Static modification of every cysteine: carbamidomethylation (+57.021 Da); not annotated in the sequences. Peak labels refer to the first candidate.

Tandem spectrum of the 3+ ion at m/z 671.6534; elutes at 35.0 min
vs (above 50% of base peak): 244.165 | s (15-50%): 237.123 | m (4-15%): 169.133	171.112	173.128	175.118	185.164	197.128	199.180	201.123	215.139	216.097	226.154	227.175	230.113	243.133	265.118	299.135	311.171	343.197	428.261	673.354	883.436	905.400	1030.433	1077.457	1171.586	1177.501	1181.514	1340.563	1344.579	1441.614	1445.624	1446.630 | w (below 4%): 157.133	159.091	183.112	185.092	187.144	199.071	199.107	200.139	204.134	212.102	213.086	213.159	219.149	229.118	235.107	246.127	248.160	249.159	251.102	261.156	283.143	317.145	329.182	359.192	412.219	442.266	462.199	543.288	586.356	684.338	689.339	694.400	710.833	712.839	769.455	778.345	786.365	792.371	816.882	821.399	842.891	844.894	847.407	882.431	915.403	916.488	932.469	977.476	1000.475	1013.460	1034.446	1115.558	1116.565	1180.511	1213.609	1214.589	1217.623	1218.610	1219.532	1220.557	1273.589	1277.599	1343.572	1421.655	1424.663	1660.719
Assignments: y2 at 244.165; y2-H2O at 226.154; a2 at 173.128; b2 at 201.123; internal DVK at 343.197; b3-H2O at 311.171; internal SQT-H2O at 299.135; internal DVKV at 442.266; y3 at 359.192; internal SQT at 317.145; b4-H2O at 412.219; y14 2+ at 842.891; b2-H2O at 183.112; y11 at 1273.589; y13 2+ at 792.371; y5 at 586.356; b3 at 329.182; y12 2+ at 710.833; b13 2+ at 778.345
Putative peptide: ISQTYFDENDDVKVDPK [99%]
Molecular formula: C88H133N21O33; Calculated monoisotopic mass: 2011.9375 Da; Mass error: +0.4 ppm; Share of listed intensity explained: 35%; Cleavages seen: 9 of 16; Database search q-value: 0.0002; Residues the ladder does not order: I1-S2, D7-V12, P16-K17

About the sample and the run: Proteins were proteolysed with trypsin. Instrument: Orbitrap Fusion; fragmentation: HCD.